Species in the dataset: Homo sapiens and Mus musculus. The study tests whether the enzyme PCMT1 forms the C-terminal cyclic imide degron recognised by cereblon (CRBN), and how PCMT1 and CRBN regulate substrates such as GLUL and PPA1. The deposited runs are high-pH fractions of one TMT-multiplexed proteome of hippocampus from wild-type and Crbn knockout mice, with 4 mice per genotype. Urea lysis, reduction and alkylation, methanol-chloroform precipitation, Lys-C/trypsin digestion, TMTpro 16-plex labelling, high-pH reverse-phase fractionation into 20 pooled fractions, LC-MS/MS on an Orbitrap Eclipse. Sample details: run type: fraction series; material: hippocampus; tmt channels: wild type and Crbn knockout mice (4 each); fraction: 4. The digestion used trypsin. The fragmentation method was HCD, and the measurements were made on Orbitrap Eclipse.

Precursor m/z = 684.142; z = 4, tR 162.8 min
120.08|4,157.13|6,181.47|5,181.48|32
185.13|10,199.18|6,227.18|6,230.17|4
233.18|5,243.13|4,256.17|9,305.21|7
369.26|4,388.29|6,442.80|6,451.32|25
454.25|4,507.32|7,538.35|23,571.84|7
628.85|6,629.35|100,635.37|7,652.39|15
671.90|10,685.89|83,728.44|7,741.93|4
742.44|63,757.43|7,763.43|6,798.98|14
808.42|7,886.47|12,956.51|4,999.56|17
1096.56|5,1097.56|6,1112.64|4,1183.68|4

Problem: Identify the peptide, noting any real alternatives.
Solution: {"(tmtpro)-K(tmtpro)FEEDLLLLEDQNSK(tmtpro)": 0.99}

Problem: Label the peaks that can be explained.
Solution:
m/z 629.35: b5^2+
m/z 685.89: b6^2+
m/z 742.44: b7^2+
m/z 451.32: y1
m/z 538.35: y2
m/z 652.39: y3
m/z 798.98: b8^2+
m/z 305.21: tag ion
m/z 507.32: b3^2+
m/z 635.37: y3-NH3
m/z 571.84: b4^2+
m/z 763.43: y4-NH3
m/z 227.18: int LL
m/z 199.18: int LL-CO
m/z 442.80: b2^2+
m/z 120.08: immonium F
m/z 243.13: int LE
m/z 369.26: b1^2+

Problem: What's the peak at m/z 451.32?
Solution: The ion y1 accounts for m/z 451.32: the last residue (K), charge 1+.

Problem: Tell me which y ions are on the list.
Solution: y1, y2 and y3.